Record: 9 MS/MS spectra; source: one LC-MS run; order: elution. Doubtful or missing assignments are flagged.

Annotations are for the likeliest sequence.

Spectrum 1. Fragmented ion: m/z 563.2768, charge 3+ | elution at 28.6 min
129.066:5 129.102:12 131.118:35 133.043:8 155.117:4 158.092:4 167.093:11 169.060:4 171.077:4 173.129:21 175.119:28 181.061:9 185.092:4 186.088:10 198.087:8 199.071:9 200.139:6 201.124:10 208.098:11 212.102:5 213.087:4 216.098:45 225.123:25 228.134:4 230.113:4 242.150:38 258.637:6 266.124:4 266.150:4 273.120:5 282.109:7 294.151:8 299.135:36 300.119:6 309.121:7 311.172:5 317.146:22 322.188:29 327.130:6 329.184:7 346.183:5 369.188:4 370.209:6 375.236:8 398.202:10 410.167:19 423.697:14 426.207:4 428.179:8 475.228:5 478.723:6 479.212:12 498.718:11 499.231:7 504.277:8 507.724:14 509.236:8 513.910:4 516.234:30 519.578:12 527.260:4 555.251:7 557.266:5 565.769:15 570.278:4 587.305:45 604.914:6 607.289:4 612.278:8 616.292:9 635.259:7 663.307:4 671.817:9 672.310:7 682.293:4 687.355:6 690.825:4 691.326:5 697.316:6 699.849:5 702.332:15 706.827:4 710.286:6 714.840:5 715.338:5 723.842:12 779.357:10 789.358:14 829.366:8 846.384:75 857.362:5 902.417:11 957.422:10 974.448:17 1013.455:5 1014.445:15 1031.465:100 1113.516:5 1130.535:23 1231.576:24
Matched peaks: 1031.465 y9, 846.384 y7, 216.098 internal-QS, 587.305 y4, 242.150 b2, 299.135 internal-SQT-H2O, 516.234 y9++, 322.188 y2, 175.119 y1, 225.123 b2-NH3, 1231.576 y11, 1130.535 y10, 317.146 internal-SQT, 173.129 internal-TV-CO, 974.448 y8, 1014.445 y9-NH3, 702.332 y5, 565.769 y10++, 789.358 y6, 423.697 y7++, 507.724 y9-NH3++, 723.842 y13++, 479.212 y8-NH3++, 201.124 internal-TV, 779.357 y14-NH3++, 957.422 y8-NH3, 186.088 internal-GQ, 616.292 y11++, 671.817 y12-NH3++, 198.087 internal-QS-H2O, 829.366 y7-NH3, 329.184 b3, 478.723 y8-H2O++, 258.637 y3++, 311.172 b3-H2O, 273.120 internal-QGS, 212.102 internal-QT-H2O, 1113.516 y10-NH3, 715.338 y13-H2O++ 13C, 714.840 y13-H2O++, 1013.455 y9-H2O, 570.278 y4-NH3, 607.289 y11-H2O++, 230.113 internal-QT, 158.092 y1-NH3, 266.124 internal-AH(+57.02)
Peptide matches:
1) IQSQTVGQGSDAH(+57.02)FR (highly likely, 90%)

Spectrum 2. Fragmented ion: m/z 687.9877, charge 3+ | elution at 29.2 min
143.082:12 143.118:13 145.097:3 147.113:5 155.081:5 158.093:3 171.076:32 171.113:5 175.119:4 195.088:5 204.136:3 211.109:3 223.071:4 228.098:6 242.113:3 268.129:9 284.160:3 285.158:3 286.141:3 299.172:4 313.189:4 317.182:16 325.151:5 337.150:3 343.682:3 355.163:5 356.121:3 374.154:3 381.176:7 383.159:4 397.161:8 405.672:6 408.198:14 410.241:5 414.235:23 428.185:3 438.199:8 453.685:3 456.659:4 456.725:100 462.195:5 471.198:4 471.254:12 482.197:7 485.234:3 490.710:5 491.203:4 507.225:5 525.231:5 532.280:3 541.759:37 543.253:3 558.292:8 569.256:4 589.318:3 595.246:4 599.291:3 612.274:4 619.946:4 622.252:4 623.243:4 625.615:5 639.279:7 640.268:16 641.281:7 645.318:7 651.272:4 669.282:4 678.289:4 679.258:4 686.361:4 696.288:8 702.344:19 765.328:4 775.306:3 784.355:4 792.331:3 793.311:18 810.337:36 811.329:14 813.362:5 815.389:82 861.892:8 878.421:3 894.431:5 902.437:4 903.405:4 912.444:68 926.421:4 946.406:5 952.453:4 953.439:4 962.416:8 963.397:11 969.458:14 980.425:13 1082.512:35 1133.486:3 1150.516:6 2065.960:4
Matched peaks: 456.725 y10++, 815.389 y9, 912.444 y10, 541.759 y12++, 1082.512 y12, 171.076 internal-P(+15.99)G, 414.235 y4, 702.344 y8, 317.182 y3, 969.458 y11, 408.198 y9++, 143.118 a2, 471.254 y5, 143.082 internal-P(+15.99)G-CO, 268.129 internal-P(+15.99)GP, 438.199 internal-P(+15.99)GPP(+15.99)G, 558.292 y6, 645.318 y7, 381.176 internal-P(+15.99)GPP(+15.99), 228.098 internal-NP(+15.99), 1150.516 b13, 894.431 y10-H2O, 525.231 internal-P(+15.99)GPP(+15.99)GS, 147.113 y1, 155.081 internal-GP, 325.151 internal-GPP(+15.99)G, 355.163 internal-PP(+15.99)GS, 171.113 b2, 299.172 y3-H2O, 211.109 internal-PP(+15.99), 242.113 internal-SGP, 1133.486 b13-NH3, 485.234 y11++, 204.136 y2, 284.160 b3
Peptide matches:
1) GLP(+15.99)GPP(+15.99)GSNGNP(+15.99)GPP(+15.99)GSSGPP(+15.99)GK (more likely than not, 70%)
2) something unlisted (less likely, 30%)

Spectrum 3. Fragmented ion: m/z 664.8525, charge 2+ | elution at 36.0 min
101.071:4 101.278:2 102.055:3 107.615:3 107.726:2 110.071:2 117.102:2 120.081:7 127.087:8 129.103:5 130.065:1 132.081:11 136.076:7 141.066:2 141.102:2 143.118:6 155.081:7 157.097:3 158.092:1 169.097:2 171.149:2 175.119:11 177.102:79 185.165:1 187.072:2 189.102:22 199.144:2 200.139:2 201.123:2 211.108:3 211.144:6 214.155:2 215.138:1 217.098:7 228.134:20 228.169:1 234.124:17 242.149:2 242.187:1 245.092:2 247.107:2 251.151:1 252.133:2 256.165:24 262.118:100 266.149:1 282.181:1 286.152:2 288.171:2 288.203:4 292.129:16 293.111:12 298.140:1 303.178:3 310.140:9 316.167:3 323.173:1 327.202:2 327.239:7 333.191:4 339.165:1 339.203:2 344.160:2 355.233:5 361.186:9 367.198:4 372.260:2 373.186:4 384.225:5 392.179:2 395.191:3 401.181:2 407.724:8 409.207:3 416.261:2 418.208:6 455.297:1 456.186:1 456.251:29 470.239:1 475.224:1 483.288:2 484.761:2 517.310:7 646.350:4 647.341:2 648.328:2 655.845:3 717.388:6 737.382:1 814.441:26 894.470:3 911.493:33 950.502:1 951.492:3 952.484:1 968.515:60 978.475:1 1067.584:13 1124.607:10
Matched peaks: 262.118 b2, 177.102 a1, 968.515 y9, 911.493 y8, 456.251 y8++, 814.441 y7, 234.124 a2, 1067.584 y10, 175.119 y1, 1124.607 y11, 361.186 b3, 407.724 y7++, 127.087 internal-GP-CO, 155.081 internal-GP, 517.310 y4, 120.081 imm F, 717.388 y6, 418.208 b4, 129.103 internal-GV-CO, 646.350 y5, 333.191 a3, 101.071 imm Q, 303.178 y2, 157.097 internal-GV, 951.492 y9-NH3, 395.191 internal-PPAE, 655.845 p-H2O++, 894.470 y8-NH3, 102.055 imm E, 416.261 y3, 214.155 internal-IQ-CO, 252.133 internal-GPP, 169.097 internal-PA, 484.761 y9++, 242.149 internal-IQ, 286.152 y2-NH3, 141.102 internal-PA-CO, 950.502 y9-H2O, 323.173 internal-GPPA, 298.140 internal-PAE, 266.149 internal-PPA, 158.092 y1-NH3, 215.138 internal-TI
Peptide matches:
1) (+57.02)-FGVGPPAETIQR (highly likely, 85%)
2) something unlisted (less likely, 15%)

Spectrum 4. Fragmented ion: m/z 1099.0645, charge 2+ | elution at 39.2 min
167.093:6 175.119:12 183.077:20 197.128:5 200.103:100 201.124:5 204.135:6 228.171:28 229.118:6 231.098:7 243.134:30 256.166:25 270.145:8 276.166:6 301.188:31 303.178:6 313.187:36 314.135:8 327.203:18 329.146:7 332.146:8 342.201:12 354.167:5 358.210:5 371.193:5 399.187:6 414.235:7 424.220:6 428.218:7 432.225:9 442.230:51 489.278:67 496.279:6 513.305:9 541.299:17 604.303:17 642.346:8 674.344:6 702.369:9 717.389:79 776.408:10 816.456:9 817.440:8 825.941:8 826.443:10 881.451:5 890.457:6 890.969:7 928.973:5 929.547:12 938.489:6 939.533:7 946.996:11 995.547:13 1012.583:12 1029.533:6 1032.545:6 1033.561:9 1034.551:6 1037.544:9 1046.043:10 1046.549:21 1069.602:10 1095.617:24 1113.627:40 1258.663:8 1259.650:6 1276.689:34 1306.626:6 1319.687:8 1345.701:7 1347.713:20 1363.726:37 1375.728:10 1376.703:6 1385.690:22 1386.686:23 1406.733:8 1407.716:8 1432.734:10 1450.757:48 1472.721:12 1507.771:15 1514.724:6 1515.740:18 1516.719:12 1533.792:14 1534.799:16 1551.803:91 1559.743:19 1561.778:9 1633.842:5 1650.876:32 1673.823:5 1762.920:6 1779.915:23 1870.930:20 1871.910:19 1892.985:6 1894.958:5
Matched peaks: 228.171 a2, 256.166 b2, 1386.686 y12 13C, 1385.690 y12, 1870.930 y17, 1559.743 y14, 327.203 b3, 175.119 y1, 1472.721 y13, 432.225 y4, 1029.533 y9, 303.178 y3, 1894.958 b17
Peptide matches:
1) (+57.02)-VVAPTISSPVC(+57.02)QEQLVEAGR (less likely, 35%)
2) something unlisted (more likely than not, 65%)

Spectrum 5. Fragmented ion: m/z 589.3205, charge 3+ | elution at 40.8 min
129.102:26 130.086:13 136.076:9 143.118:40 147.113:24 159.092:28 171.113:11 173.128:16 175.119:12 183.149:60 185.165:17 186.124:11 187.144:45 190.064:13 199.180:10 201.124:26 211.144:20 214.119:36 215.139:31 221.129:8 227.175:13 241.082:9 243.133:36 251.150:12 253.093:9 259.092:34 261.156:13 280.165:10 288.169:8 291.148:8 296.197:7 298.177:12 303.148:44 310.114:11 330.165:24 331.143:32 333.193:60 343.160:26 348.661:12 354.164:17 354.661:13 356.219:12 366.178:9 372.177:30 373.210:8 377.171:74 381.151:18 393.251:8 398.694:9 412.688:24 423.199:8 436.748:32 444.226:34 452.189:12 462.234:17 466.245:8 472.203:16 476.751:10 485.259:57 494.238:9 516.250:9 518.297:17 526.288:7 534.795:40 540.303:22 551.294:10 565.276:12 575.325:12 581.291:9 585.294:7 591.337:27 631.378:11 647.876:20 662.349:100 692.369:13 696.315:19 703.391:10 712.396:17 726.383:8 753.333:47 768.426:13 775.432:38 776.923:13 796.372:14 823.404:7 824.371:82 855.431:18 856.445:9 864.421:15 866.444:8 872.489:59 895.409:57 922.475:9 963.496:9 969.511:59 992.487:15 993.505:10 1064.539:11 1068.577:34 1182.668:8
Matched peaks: 969.511 y9, 485.259 y9++, 534.795 y10++, 214.119 b2, 1068.577 y10, 372.177 internal-LEE, 591.337 y11++, 129.102 y1-H2O, 343.160 b3, 147.113 y1, 647.876 y12++, 354.164 internal-LEE-H2O, 518.297 y4, 712.396 y13++, 472.203 b4, 776.923 y14++, 261.156 y2, 130.086 y1-NH3, 768.426 y6, 356.219 internal-ELL, 631.378 y5, 186.124 a2, 476.751 y9-NH3++, 703.391 y13-H2O++, 585.294 b5, 526.288 y10-NH3++
Peptide matches:
1) (+43.01)-GLEELLVGGSHLKENK (highly likely, 85%)
2) something unlisted (less likely, 15%)

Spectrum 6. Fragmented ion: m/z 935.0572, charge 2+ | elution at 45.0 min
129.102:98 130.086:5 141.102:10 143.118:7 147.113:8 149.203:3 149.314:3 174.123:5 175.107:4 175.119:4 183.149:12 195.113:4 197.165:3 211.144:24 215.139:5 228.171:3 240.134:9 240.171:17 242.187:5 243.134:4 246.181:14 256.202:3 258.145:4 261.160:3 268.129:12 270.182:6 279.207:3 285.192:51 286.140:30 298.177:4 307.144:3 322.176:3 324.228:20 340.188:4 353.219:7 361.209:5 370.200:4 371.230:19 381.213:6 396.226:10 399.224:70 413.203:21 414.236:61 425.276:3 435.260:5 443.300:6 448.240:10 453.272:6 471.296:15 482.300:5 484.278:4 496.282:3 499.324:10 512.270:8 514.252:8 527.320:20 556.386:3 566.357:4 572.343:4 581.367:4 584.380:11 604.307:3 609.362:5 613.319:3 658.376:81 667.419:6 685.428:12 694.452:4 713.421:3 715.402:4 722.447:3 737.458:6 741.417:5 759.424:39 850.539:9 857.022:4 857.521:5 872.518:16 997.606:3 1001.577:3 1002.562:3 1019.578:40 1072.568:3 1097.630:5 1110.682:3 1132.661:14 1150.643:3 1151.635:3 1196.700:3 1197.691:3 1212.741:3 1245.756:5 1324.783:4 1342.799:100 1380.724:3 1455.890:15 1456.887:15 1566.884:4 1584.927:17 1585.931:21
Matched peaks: 1342.799 y12, 129.102 a1, 658.376 y6, 399.224 internal-TPLS, 414.236 b3, 285.192 b2, 1019.578 y9, 759.424 y7, 211.144 internal-LP, 413.203 internal-PLSD, 1585.931 y14 13C, 324.228 internal-LPL, 527.320 b4, 371.230 internal-KEL, 1584.927 y14, 872.518 y8, 1456.887 y13 13C, 471.296 internal-PLIF, 1455.890 y13, 246.181 y2, 1132.661 y10, 183.149 internal-LP-CO, 685.428 internal-PLIFIT, 584.380 internal-PLIFI, 448.240 y4, 396.226 b3-H2O, 499.324 a4, 240.134 internal-KE-H2O, 850.539 b7, 512.270 internal-PLSDV, 147.113 y1, 353.219 internal-KEL-H2O, 453.272 internal-ELPL, 737.458 b6, 1245.756 y11, 857.521 y15++ 13C, 130.086 y1-NH3, 361.209 y3, 215.139 internal-IT, 741.417 y7-H2O, 1324.783 y12-H2O, 258.145 internal-KE, 340.188 internal-ELP, 243.134 internal-EL, 298.177 internal-PLS, 857.022 y15++, 261.160 internal-IF, 997.606 b8, 322.176 internal-ELP-H2O, 228.171 y2-H2O, 425.276 internal-ITPL, 1001.577 y9-H2O
Peptide matches:
1) (+57.02)-VKELPLIFITPLSDVK (highly likely, 90%)

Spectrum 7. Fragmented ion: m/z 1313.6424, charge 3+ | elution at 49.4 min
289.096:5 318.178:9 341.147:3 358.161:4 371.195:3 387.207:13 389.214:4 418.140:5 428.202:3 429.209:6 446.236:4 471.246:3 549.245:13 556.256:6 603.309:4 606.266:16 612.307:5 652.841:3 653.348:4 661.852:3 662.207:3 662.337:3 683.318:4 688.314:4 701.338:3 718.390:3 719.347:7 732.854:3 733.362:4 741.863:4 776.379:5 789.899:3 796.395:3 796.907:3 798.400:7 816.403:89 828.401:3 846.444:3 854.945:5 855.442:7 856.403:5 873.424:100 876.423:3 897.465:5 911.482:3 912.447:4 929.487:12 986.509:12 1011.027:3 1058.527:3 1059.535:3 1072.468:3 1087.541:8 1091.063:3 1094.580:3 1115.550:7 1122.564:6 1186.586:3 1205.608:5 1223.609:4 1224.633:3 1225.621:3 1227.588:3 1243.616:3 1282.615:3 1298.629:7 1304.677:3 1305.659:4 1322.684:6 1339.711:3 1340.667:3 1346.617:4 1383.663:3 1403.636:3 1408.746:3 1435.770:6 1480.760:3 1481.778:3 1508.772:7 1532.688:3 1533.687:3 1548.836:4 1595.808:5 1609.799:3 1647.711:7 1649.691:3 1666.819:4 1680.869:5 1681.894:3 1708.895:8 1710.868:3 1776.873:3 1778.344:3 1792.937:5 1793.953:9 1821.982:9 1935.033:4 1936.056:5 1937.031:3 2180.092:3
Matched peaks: 873.424 y8, 606.266 y5, 387.207 b3, 986.509 y9, 318.178 y3, 1821.982 b17, 1708.895 b16, 1087.541 b10, 855.442 b16++ 13C, 1298.629 b12, 719.347 y6, 1115.550 y10, 1508.772 b14, 1647.711 y14, 556.256 internal-PGLC(+57.02)Q, 429.209 y4-NH3, 776.379 y7, 289.096 internal-C(+57.02)Q, 418.140 internal-EC(+57.02)Q, 854.945 b16++, 856.403 y8-NH3, 446.236 y4, 1935.033 b18, 358.161 internal-LED, 1609.799 b15, 1059.535 a10, 1533.687 y13 13C, 1532.688 y13, 1403.636 y12, 846.444 b16-NH3++, 471.246 internal-ILED, 371.195 internal-QEL, 1776.873 y32++, 341.147 internal-PGGE, 796.907 b15-NH3++, 1243.616 y11, 796.395 b15-H2O++, 911.482 b17++, 1225.621 y11-H2O
Peptide matches:
1) ILC(+57.02)PGGEGFRPNPITVILEDIDEC(+57.02)QELPGLC(+57.02)QGGK(+57.02) (about even, 55%)
2) something unlisted (about even, 45%)

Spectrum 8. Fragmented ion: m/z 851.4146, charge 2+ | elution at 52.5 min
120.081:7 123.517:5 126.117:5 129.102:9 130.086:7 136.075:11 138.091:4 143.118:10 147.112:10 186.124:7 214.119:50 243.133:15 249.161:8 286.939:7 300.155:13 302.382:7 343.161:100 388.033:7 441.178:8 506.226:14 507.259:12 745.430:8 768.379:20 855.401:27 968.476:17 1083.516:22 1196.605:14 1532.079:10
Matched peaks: 343.161 b3, 214.119 b2, 855.401 y7, 1083.516 y9, 768.379 y6, 968.476 y8, 243.133 internal-LE, 506.226 b4, 1196.605 y10, 507.259 y4, 136.075 imm Y, 147.112 y1, 129.102 y1-H2O, 186.124 a2, 120.081 imm F, 130.086 y1-NH3
Peptide matches:
1) (+43.01)-GLEYLDLSFNQMTK (highly likely, 85%)
2) something unlisted (less likely, 15%)

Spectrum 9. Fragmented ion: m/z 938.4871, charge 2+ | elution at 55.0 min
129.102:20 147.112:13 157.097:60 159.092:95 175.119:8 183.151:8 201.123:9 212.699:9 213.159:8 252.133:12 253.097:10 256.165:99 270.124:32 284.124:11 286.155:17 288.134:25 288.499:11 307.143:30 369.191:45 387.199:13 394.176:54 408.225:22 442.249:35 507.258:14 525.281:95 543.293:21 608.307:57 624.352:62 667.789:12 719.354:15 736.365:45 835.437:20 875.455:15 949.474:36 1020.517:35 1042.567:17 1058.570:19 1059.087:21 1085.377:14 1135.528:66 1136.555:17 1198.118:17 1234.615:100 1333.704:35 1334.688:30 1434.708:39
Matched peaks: 1234.615 y11, 256.165 b2, 159.092 imm W, 525.281 b4-H2O, 1135.528 y10, 624.352 b5-H2O, 157.097 b1, 608.307 y5, 394.176 y3, 736.365 y6, 369.191 internal-VWT-H2O, 1434.708 y13, 949.474 y8, 442.249 b3, 1020.517 y9, 270.124 internal-WT-H2O, 307.143 y2, 288.134 internal-WT, 543.293 b4, 129.102 a1, 835.437 y7, 286.155 internal-VW, 507.258 y4, 147.112 y1, 387.199 internal-VWT, 201.123 internal-TV
Peptide matches:
1) (+43.01)-LVWTVVDANVQTLSC(+57.02)K (highly likely, 90%)

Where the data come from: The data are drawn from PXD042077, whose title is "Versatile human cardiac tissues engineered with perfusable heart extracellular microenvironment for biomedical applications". Derived from Sus scrofa domesticus. Conditions of this sample: material: decellularized heart extracellular matrix hydrogel. Proteolysis was carried out with trypsin. These are HCD spectra acquired on Q Exactive HF.